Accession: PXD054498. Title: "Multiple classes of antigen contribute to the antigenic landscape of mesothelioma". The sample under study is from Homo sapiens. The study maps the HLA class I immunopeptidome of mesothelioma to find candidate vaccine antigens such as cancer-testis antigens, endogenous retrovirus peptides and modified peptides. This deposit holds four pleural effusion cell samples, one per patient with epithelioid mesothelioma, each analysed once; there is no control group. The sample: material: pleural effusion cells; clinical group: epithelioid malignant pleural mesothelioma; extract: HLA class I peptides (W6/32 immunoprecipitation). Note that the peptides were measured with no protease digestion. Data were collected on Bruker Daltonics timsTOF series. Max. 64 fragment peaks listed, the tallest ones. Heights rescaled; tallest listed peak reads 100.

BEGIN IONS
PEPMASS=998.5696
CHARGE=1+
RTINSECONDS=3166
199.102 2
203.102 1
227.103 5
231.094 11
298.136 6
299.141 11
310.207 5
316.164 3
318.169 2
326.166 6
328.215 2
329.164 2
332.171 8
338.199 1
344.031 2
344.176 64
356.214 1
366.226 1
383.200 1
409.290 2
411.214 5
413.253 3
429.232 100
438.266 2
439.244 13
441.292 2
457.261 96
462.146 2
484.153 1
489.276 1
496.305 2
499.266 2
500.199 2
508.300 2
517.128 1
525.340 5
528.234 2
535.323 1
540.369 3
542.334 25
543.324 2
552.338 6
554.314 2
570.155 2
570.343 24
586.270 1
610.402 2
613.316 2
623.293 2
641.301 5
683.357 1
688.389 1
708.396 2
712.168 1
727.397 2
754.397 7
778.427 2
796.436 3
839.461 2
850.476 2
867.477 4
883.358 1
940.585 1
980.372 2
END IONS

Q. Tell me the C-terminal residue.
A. It is leucine or isoleucine (L/I).

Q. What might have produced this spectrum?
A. TEILIPEAL (confident, 99%)

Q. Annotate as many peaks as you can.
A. 332.171 -> y3, 429.232 -> y4, 231.094 -> b2, 344.176 -> b3, 457.261 -> b4, 570.343 -> b5, 796.436 -> b7, 867.477 -> b8, 411.214 -> y4-H2O, 439.244 -> b4-H2O, 552.338 -> b5-H2O, 778.427 -> b7-H2O, 203.102 -> a2, 199.102 -> PE-CO internal, 227.103 -> PE internal, 298.136 -> PEA internal, 338.199 -> EIL-H2O internal, 356.214 -> EIL internal

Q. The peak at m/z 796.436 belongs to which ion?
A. Identity of m/z 796.436: b7 - the first 7 residues (TEILIPE), charge 1+.

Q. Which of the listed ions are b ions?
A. b2, b3, b4, b5, b7 and b8.

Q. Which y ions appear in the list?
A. y3 and y4.

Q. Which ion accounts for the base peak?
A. The peak at m/z 429.232 is assigned to y4, which represents the last 4 residues (PEAL), charge 1+.